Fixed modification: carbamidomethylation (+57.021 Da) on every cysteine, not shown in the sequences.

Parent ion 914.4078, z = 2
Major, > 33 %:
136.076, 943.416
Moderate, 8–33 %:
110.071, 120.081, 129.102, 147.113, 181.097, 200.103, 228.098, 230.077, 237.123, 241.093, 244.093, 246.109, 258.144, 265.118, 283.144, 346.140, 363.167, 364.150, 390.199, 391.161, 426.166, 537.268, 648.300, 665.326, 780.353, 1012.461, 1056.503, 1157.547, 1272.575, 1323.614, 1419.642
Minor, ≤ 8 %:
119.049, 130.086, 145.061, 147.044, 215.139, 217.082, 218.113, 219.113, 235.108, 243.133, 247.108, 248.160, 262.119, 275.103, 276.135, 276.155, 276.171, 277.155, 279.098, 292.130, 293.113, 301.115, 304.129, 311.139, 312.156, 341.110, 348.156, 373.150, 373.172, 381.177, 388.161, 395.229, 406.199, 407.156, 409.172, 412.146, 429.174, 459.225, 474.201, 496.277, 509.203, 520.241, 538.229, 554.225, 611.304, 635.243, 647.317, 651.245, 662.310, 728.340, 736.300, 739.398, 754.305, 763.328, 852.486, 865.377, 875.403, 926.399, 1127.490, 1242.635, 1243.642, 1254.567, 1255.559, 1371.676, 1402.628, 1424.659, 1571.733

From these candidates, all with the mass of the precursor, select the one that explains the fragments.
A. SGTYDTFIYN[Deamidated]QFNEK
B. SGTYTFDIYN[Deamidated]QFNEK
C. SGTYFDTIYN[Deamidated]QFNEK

Choose C, SGTYFDTIYN[Deamidated]QFNEK. b and y ions matched: 12 for A, 12 for B and 14 for C.

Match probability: 99%
Peak labels:
- immonium F, 120.081
- y1-H2O, 129.102
- y1-NH3, 130.086
- immonium Y, 136.076
- b2, 145.061
- y1, 147.113
- internal-TI, 215.139
- internal-DT, 217.082
- a3, 218.113
- b3-H2O, 228.098
- internal-TY-CO, 237.123
- internal-N[Deamidated]Q, 244.093
- b3, 246.109
- internal-TY-H2O, 247.108
- y2-H2O, 258.144
- internal-FN, 262.119
- internal-TY, 265.118
- internal-QF, 276.135
- y2, 276.155
- internal-IY, 277.155
- internal-YN[Deamidated], 279.098
- internal-YF-CO, 283.144
- internal-YF, 311.139
- internal-FDT-H2O, 346.140
- internal-FDT, 364.150
- y3-NH3, 373.172
- a4, 381.177
- y3, 390.199
- b4-H2O, 391.161
- internal-YN[Deamidated]Q, 407.156
- b4, 409.172
- internal-YFD, 426.166
- y4-NH3, 520.241
- y4, 537.268
- b5-H2O, 538.229
- internal-YN[Deamidated]QF, 554.225
- y5-H2O, 647.317
- y5-NH3, 648.300
- y5, 665.326
- b7-H2O, 754.305
- y6-NH3, 763.328
- y6, 780.353
- y7, 943.416
- y8, 1056.503
- y9, 1157.547
- y10-H2O, 1254.567
- y10-NH3, 1255.559
- y10, 1272.575
- y11-NH3, 1402.628
- y11, 1419.642